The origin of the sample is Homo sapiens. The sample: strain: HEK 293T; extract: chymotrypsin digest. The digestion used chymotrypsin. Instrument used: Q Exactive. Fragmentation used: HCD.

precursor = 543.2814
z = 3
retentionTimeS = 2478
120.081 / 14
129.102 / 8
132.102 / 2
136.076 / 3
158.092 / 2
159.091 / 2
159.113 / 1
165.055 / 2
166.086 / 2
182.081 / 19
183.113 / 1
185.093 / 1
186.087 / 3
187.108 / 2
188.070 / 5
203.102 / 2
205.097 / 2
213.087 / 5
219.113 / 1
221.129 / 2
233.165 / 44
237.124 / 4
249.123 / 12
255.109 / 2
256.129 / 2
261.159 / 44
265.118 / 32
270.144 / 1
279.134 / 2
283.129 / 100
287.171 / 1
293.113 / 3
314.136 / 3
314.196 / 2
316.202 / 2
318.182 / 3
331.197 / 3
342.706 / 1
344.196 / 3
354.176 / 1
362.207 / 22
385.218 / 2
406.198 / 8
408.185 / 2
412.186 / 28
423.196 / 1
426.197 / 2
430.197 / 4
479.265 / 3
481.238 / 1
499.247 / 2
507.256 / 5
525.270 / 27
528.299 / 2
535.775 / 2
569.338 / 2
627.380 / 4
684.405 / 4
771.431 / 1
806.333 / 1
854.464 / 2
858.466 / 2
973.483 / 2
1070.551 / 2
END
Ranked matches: {"NASVSVPDSSGPERIL": "probable, 90%"}
PTMs: none; Elemental formula: C68H114N20O26; Calculated monoisotopic mass: 1626.8213 Da; Share of listed intensity explained: 7%; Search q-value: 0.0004; Organism: Homo sapiens; Observed mass: 1626.822 Da; Order taken from the database: N1-A2, S3-V6, P12-I15
Fragment assignments: y6 = 684.41, y5 = 627.38, b2 = 186.09, y10 = 1070.55, a2 = 158.09, y5^2 = 314.20, y8 = 858.47, y1 = 132.10, y9 = 973.48, b3-H2O = 255.11, y10^2 = 535.78, y7 = 771.43, b4-H2O = 354.18, y6^2 = 342.71